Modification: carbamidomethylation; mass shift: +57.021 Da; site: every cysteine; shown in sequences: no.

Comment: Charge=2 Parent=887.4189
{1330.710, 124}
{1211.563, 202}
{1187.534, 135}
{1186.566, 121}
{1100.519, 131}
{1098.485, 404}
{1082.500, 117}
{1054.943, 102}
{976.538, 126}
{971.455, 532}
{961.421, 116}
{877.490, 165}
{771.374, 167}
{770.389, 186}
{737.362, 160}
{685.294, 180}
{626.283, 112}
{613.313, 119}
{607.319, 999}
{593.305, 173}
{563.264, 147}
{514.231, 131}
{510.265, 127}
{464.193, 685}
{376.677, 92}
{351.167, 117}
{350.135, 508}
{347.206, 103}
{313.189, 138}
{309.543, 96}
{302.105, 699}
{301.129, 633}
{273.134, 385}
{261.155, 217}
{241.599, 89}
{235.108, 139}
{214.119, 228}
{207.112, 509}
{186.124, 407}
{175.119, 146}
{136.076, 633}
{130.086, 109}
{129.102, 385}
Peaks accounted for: 261.155 y_2, 961.421 y_8, 1098.485 y_9, 1211.563 y_10, 737.362 y_12 2+, 301.129 b_2, 464.193 b_3, 563.264 b_4, 129.102 y_1-H2O, 130.086 y_1-NH3, 273.134 a_2, 350.135 int(GYE), 136.076 immonium Y
Peptide call: NWYVLHTYSGYENK
How sure: probable
Chemical formula: C83H112N20O24
Explained intensity: 41%
Cleavages seen: 6 of 13
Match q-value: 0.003

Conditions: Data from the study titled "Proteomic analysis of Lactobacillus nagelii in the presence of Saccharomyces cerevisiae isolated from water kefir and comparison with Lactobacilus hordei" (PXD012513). Conditions of this sample: organism: Liquorilactobacillus hordei; strain: TMW 1.1822; material: whole culture cells; treatment: none (single culture); time: 10 hour; medium: water kefir medium. Proteolytic enzyme: trypsin. Instrument = Q Exactive HF; fragmentation = HCD.